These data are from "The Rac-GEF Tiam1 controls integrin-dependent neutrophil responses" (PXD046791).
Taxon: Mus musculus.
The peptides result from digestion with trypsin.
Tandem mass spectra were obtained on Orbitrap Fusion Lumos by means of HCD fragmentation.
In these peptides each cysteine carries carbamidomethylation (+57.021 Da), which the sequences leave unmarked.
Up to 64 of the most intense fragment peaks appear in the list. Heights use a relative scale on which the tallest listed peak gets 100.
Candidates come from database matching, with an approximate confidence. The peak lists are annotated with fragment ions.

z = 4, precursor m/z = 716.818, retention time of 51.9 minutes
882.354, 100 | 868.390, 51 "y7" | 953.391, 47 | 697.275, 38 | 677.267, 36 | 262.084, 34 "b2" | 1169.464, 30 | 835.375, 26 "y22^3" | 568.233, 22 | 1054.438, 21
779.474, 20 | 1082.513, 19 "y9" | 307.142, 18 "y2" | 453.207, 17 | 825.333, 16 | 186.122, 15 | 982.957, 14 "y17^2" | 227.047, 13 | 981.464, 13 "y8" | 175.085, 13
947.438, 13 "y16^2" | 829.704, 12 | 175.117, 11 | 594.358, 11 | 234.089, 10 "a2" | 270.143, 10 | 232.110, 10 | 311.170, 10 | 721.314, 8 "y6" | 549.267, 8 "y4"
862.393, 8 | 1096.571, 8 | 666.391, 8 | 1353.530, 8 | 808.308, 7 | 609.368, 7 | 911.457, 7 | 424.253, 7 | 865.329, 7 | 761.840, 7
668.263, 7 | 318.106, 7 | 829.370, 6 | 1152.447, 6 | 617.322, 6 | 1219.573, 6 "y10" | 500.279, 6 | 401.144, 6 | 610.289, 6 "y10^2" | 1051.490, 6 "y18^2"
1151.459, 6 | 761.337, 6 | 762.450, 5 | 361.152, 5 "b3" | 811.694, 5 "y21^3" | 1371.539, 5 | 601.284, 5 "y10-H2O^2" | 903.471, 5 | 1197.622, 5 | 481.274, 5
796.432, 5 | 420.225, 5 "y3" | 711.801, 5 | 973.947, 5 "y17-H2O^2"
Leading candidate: TCVADESHAGCEKSLHTLFGDELCK (confidence 99%)
Share of listed intensity explained: 30%; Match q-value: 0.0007; Source protein: Albumin (ALB, P02769); Location: 76-100; Taxon: Bos taurus; Order not fixed by the main ion series: T1-C2, D5-S7, G10-L15, G20-D21, C24-K25